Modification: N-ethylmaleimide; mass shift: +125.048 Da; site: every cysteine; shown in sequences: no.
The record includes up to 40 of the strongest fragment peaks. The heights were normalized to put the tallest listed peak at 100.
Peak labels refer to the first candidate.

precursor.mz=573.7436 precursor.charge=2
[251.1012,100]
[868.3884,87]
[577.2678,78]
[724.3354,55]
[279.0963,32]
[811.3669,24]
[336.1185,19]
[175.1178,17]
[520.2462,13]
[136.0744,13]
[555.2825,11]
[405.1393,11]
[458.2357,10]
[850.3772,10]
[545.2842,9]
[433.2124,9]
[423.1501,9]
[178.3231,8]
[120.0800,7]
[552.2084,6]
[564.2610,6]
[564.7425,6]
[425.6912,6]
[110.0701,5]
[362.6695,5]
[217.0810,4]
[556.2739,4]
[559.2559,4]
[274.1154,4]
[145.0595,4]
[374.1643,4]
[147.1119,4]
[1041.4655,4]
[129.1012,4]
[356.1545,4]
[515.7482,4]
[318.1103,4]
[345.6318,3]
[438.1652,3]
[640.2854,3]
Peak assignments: 175.12 y1 +R, 433.21 y4 +SNG, 520.25 y5 +S, 577.27 y6 +G, 724.34 y7 +F, 362.67 y7(2+), 811.37 y8 +S, 868.39 y9 +G, 279.10 b2 +DY, 336.12 b3 +G, 423.15 b4 +S, 559.26 y6-H2O, 850.38 y9-H2O, 425.69 y9-H2O(2+), 318.11 b3-H2O, 405.14 b4-H2O, 552.21 b5-H2O, 251.10 a2, 564.74 precursor-H2O(2+), 145.06 int GS, 120.08 Imm-F, 136.07 Imm-Y
Candidate peptides:
1) DYGSFGSSNGR	0.99
Calculated monoisotopic mass: 1145.4738 Da | Matched intensity: 84% | Cleavages seen: 7 of 10 | Residues whose order the peaks leave open: D1-Y2, S8-G10

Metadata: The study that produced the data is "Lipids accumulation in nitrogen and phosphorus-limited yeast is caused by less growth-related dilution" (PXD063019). The study covers Yarrowia lipolytica and Rhodotorula toruloides. Recorded for this sample: strain: IFO0880; material: cells; method: label-free data-dependent acquisition, Orbitrap Fusion Lumos. Protease: trypsin. The fragments were produced by HCD.